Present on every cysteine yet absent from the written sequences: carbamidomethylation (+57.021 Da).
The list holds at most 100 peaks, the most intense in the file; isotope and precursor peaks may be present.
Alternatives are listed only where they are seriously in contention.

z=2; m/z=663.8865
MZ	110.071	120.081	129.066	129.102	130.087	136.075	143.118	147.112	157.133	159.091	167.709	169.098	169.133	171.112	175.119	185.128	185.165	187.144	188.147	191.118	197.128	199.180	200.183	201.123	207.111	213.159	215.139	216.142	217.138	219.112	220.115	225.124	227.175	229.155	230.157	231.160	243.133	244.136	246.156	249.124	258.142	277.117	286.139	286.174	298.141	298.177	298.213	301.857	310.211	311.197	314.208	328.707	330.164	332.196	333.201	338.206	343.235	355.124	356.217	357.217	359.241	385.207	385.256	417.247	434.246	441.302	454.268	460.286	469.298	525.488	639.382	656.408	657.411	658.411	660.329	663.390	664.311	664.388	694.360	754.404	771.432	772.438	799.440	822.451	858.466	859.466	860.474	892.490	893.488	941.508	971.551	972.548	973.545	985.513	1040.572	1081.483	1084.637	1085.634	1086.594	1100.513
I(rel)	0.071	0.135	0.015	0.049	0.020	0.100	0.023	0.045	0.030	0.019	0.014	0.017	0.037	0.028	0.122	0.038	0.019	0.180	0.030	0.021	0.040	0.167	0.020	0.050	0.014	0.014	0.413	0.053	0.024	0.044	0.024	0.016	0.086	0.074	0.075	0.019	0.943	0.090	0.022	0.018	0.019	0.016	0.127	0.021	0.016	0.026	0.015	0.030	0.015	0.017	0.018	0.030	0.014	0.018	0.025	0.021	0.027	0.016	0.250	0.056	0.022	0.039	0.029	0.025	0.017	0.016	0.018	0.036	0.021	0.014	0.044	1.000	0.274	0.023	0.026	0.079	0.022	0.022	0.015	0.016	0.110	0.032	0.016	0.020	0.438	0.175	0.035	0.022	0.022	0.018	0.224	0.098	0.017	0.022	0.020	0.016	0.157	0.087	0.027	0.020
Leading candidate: LELLSDPVTLAR
ID confidence: almost certain, 99%
Chemical formula: C59H103N15O19 | Precursor mass error: +2.2 ppm | Share of listed intensity explained: 73% | Bonds covered: 9 of 11 | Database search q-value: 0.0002 | Precursor neutral mass: 1325.758 Da | Residues the ladder does not order: L1-E2, P7-V8
Annotation: LA-CO internal at 157.133, PV-CO internal at 169.133, y1 at 175.119, LA internal at 185.128, PV internal at 197.128, LL-CO internal at 199.180, LL-CO internal iso1 at 200.183, LS internal at 201.123, a2 at 215.139, a2 iso1 at 216.142, b2-H2O at 225.124, LL internal at 227.175, b2 at 243.133, b2 iso1 at 244.136, y2 at 246.156, TLA internal at 286.174, PVT internal at 298.177, LLS internal at 314.208, y6++ at 328.707, b3-H2O at 338.206, b3 at 356.217, b3 iso1 at 357.217, y3 at 359.241, y4 at 460.286, b4 at 469.298, y6-NH3 at 639.382, y6 at 656.408, y6 iso1 at 657.411, y6 iso2 at 658.411, y7-NH3 at 754.404, y7 at 771.432, y7 iso1 at 772.438, y8 at 858.466, y8 iso1 at 859.466, y8 iso2 at 860.474, y9 at 971.551, y9 iso1 at 972.548, y9 iso2 at 973.545, y10 at 1084.637, y10 iso1 at 1085.634

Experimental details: Cleavage enzyme: trypsin. The instrument in this experiment was Q Exactive; ions were fragmented by HCD.